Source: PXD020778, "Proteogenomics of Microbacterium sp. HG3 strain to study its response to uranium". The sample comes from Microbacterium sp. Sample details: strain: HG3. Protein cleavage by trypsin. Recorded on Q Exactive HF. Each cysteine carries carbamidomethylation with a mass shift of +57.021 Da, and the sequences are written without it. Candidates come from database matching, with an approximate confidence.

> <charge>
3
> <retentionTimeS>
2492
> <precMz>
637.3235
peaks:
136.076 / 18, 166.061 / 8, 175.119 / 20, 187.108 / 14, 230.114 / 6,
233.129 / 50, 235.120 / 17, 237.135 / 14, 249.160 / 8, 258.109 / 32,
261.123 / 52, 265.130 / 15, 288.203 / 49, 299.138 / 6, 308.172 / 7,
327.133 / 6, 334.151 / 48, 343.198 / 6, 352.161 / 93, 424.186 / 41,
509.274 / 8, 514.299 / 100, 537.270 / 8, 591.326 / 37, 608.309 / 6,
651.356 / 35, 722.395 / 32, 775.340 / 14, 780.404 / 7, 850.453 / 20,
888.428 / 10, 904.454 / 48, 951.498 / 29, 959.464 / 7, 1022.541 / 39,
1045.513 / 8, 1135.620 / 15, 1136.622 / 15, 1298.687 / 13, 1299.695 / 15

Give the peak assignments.
y4 514.30, b3 352.16, int PY 261.12, int PY-28 233.13, y2 288.20, b3-18 334.15, int PYY 424.19, y9 1022.54, y5 651.36, y6 722.40, y8 951.50, y1 175.12, y7 850.45, Y immonium 136.08, int HP 235.12, y10 iso1 1136.62, y10 1135.62, y11 iso1 1299.70, int VH 237.14, b6 775.34, a2 187.11, y11 1298.69, b7 888.43, int PYYI 537.27, b8 959.46, int PYYIA 608.31, int TQ 230.11, int YY-28 299.14, int YY 327.13

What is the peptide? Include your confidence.
1. DVHPYYIATQAHPELR (confident)

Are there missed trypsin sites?
No.